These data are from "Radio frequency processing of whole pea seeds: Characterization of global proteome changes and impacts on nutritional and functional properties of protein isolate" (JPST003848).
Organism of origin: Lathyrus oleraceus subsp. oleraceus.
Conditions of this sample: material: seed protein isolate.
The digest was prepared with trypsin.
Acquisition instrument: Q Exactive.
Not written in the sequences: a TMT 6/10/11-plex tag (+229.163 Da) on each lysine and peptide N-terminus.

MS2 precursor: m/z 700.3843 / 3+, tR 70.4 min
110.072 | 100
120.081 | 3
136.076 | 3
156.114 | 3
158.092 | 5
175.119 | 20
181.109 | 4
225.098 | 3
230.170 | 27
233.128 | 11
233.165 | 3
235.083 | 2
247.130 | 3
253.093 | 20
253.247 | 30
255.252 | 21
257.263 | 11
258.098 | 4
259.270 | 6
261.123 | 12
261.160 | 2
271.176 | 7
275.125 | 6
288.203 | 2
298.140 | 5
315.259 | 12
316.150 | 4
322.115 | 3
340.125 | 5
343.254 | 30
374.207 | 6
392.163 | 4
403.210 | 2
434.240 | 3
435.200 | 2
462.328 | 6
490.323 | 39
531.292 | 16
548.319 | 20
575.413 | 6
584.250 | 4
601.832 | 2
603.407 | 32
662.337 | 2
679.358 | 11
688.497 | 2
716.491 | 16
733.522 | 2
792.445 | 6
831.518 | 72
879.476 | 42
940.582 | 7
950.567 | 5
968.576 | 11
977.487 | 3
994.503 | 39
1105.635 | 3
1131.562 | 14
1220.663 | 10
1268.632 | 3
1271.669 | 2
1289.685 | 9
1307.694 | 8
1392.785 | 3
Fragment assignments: y1 +R = 175.12; y2 +L = 288.20; y4 +PY = 548.32; y5 +M = 679.36; y6 +I = 792.45; y7 +S = 879.48; y8 +D = 994.50; y9 +H = 1131.56; y10 +H = 1268.63; b1 +L = 343.25; b2 +F = 490.32; b3 +L = 603.41; b4 +L = 716.49; b5 +D = 831.52; b6 +H = 968.58; b7 +H = 1105.64; b8 +D = 1220.66; b9 +S = 1307.69; y1-17 = 158.09; y2-17 = 271.18; y3-17 = 434.24; y4-17 = 531.29; y5-17 = 662.34; b6-18 = 950.57; b8-18^2 = 601.83; b9-18 = 1289.69; a1 = 315.26; a2 = 462.33; a3 = 575.41; a4 = 688.50; a6 = 940.58; internal DH-28 = 225.10; internal PY-28 = 233.13; internal FL-28 = 233.17; internal HH-28 = 247.13; internal DH = 253.09; internal PY = 261.12; internal FL = 261.16; internal HH = 275.13; internal DSI-18 = 298.14; internal DSI = 316.15; internal HDS-18 = 322.12; internal HDS = 340.13; internal PYL = 374.21; internal MPY = 392.16; imm H = 110.07; imm F = 120.08; imm Y = 136.08; intact tag = 230.17
First choice: LFLLDHHDSIMPYLR
Confidence: medium
Alternative assignments: LFILDHHDSLMPYLR, very low
Observed mass: 2098.131 Da